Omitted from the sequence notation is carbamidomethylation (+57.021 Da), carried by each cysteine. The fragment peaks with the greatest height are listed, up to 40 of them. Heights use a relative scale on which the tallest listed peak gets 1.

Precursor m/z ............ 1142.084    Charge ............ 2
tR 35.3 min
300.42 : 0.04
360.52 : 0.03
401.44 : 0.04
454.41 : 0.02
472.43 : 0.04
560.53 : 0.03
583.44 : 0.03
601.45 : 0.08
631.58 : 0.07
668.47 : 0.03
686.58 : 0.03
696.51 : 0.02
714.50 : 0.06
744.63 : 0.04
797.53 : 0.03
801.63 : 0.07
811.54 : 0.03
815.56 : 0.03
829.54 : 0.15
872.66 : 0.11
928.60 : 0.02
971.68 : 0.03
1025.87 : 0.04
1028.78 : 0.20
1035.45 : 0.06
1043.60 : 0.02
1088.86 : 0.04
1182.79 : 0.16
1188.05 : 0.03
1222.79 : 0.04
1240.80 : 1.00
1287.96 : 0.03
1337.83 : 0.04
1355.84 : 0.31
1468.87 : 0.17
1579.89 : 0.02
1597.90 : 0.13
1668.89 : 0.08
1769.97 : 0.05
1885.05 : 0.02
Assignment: LTPSDTAELDPDGVAGIATVAGGR [90%]
Mods: none; Molecular formula: C96H159N27O37; Intensity explained: 77%; Bonds covered: 16 of 23; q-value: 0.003
Assigned peaks: 360.52 is y4 | 560.53 is y6 | 631.58 is y7 | 668.47 is b7-H2O | 686.58 is b7 | 744.63 is y8 | 797.53 is b8-H2O | 801.63 is y9 | 815.56 is b8 | 872.66 is y10 | 928.60 is b9 | 971.68 is y11 | 1028.78 is y12 | 1035.45 is y22(2+) | 1043.60 is b10 | 1222.79 is y14-H2O | 1240.80 is y14 | 1337.83 is y15-H2O | 1355.84 is y15 | 1468.87 is y16 | 1579.89 is y17-H2O | 1597.90 is y17 | 1668.89 is y18 | 1769.97 is y19 | 1885.05 is y20

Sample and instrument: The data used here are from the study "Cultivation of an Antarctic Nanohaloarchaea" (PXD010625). The sample: run type: fraction series; organism: Candidatus Nanohaloarchaeum antarcticus with Halorubrum lacusprofundi (enrichment co-culture); material: cells (whole cell protein extract); extract: SDS-PAGE gel slice, in-gel trypsin digest; fraction: gel slice 52-95 kDa. Protein cleavage by trypsin. Data acquired on Orbitrap Fusion Lumos. MS2 resolution: low (0.5 m/z tolerance).